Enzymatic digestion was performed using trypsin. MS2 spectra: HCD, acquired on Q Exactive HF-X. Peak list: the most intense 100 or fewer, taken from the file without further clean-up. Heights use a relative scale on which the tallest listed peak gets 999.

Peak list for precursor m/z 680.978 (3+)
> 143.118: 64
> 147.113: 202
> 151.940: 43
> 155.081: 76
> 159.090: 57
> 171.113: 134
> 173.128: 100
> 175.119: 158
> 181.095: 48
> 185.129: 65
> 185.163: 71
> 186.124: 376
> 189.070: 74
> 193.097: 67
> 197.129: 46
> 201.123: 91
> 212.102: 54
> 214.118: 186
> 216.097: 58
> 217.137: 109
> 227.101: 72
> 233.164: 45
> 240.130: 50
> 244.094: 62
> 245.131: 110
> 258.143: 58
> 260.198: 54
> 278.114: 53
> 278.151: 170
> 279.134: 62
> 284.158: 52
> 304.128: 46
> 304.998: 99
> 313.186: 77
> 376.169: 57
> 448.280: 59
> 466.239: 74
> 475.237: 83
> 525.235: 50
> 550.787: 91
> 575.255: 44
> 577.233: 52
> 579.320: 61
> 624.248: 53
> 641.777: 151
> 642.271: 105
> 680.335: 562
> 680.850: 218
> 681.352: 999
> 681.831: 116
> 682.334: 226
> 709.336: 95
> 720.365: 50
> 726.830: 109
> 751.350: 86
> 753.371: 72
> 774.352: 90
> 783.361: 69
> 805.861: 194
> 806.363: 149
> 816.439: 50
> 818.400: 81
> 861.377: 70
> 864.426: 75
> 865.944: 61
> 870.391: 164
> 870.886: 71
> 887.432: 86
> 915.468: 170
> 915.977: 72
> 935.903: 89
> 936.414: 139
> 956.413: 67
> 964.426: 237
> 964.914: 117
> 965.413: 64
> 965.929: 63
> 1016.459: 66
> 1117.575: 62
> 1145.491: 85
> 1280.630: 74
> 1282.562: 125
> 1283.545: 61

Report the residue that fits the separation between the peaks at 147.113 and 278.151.
The separation is 131.038, consistent with methionine (M) at residue mass 131.040.

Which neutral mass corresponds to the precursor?
(m/z − 1.00728) × 3 = 2039.912 Da.

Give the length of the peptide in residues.
18 amino acid residues.

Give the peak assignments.
a2 (143.118) | y1 (147.113) | b2 (171.113) | internal SAG (216.097) | y2 (278.151) | y10^2 (641.777) | y12^2 (726.830) | y14^2 (805.861) | y14^2 isotope (806.363) | y15-18^2 (861.377) | y15^2 (870.391) | y15^2 isotope (870.886) | y16^2 (935.903) | y17^2 (964.426) | y8 (1016.459) | y9 (1145.491) | y10 (1282.562)

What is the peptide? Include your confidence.
  LGMESAGIHETC[Carbamidomethyl]YNSIMK	secure

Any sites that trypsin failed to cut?
No missed sites.

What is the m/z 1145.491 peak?
For m/z 1145.491, the assignment is y9: the last 9 residues (ETCYNSIMK), charge 1+.

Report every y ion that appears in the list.
y1, y2, y8, y9, y10, y12, y14, y15, y16 and y17.

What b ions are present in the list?
b2.